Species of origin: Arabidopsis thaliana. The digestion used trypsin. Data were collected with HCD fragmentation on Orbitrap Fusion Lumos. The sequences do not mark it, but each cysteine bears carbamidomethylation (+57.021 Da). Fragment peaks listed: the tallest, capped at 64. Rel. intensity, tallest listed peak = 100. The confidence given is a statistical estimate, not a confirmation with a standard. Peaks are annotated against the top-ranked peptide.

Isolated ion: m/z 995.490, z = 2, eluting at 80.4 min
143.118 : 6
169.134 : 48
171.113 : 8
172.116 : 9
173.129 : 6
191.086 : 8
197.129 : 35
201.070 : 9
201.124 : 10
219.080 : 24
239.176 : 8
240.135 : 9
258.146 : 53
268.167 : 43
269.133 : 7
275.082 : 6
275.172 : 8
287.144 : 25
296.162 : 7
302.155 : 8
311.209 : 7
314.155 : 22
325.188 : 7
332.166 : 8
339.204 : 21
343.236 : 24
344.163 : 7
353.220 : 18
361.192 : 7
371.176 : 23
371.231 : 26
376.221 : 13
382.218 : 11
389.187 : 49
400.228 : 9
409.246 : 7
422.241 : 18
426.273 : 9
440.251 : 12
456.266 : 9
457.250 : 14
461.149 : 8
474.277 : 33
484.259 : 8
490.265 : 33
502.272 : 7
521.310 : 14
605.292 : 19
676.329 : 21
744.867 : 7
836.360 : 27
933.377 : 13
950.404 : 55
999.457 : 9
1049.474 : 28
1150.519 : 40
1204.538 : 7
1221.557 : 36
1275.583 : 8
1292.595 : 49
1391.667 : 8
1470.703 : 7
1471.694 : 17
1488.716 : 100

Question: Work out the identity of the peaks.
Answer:
m/z 1488.716: y15
m/z 950.404: y9
m/z 258.146: y3-NH3
m/z 389.187: b4
m/z 1292.595: y13
m/z 169.134: internal PV-CO
m/z 268.167: internal GLP
m/z 1150.519: y11
m/z 1221.557: y12
m/z 197.129: internal PV
m/z 490.265: y5
m/z 474.277: a5
m/z 1049.474: y10
m/z 836.360: y8
m/z 371.231: internal SLGL
m/z 219.080: b2
m/z 371.176: b4-H2O
m/z 314.155: b3-H2O
m/z 676.329: y7
m/z 339.204: internal PVAA
m/z 605.292: y6
m/z 1471.694: y15-NH3
m/z 376.221: y4
m/z 933.377: y9-NH3
m/z 440.251: internal PVAAT
m/z 201.124: y2-NH3
m/z 201.070: b2-H2O
m/z 191.086: a2
m/z 275.172: y3
m/z 1391.667: y14
m/z 461.149: internal NCAD
m/z 484.259: b5-H2O
m/z 171.113: internal LG
m/z 332.166: b3
m/z 1470.703: y15-H2O
m/z 502.272: b5
m/z 361.192: a4
m/z 1204.538: y12-NH3
m/z 744.867: y15 2+
m/z 143.118: internal LG-CO
m/z 275.082: internal NC

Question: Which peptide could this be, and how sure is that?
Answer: MSLGLPVAATVNCADNTGAK - firm, 99%

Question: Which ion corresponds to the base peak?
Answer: That peak, m/z 1488.716, is y15: the last 15 residues (PVAATVNCADNTGAK), charge 1+.